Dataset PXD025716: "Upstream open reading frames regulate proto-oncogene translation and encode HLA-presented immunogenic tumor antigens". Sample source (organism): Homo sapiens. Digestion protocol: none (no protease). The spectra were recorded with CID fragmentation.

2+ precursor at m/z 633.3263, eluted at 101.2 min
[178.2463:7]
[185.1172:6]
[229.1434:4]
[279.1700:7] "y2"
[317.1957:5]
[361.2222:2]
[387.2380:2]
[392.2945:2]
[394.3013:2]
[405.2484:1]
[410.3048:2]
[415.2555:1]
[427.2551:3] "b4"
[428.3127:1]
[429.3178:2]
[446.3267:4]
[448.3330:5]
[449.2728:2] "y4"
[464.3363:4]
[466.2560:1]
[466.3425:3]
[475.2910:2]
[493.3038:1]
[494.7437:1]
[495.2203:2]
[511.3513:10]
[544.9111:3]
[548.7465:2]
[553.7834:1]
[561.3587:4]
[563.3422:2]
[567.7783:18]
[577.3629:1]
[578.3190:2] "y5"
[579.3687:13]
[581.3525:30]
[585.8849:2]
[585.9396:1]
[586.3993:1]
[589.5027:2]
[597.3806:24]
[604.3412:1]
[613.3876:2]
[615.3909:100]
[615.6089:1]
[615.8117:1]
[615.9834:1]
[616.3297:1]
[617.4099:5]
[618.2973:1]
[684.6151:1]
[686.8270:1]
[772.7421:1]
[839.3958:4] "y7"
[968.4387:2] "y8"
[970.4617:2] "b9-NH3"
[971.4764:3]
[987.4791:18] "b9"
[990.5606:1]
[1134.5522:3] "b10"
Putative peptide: ALLENM(+15.99)EGLFL
Probability correct: 90%
PTMs: oxidation on M6
Chemical formula: C57H92N12O18S
Theoretical neutral mass: 1264.6373 Da
Mass error: +0.6 ppm
Bonds covered: 6 of 10
Precursor neutral mass: 1264.638 Da
Order taken from the database: A1-L3, N5-M6, G8-L9